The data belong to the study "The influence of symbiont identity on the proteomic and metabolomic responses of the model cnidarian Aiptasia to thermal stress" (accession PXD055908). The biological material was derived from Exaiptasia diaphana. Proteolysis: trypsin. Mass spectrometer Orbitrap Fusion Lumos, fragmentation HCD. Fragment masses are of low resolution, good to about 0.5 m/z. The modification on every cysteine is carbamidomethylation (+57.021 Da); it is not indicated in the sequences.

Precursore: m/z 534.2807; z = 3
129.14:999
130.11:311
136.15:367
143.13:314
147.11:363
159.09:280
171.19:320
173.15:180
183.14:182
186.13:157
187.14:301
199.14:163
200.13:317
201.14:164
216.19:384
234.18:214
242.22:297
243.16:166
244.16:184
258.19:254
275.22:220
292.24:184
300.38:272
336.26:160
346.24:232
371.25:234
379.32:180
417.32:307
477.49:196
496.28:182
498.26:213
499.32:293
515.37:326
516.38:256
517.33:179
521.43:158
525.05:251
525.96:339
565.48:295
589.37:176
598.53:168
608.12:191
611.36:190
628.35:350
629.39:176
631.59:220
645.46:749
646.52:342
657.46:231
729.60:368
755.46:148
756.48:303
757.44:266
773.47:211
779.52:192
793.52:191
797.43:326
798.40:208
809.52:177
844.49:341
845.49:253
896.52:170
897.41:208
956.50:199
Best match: SKNANLEAQLDAAQK (0.99)
Modifications: none
Monoisotopic mass: 1599.8216 Da
Precursor mass error: -0.9 ppm
Explained intensity: 37%
Backbone bonds with an ion: 9 of 14
Source protein: Uncharacterized protein (A0A913WWE5)
Residues: 511-525
Assignments: y1-H2O = 129.14 | y1 = 147.11 | b2-NH3 = 199.14 | b2 = 216.19 | y2-NH3 or b5 2+ = 258.19 | y2 = 275.22 | y3 = 346.24 | b7 2+ = 379.32 | y4 = 417.32 | b5-NH3 = 498.26 | b5 = 515.37 | b6-NH3 = 611.36 | b6 or b12 2+ = 628.35 | y6 = 645.46 | y6 13C = 646.52 | y7-H2O = 755.46 | y7 = 773.47 | y8 = 844.49 | b9 = 956.50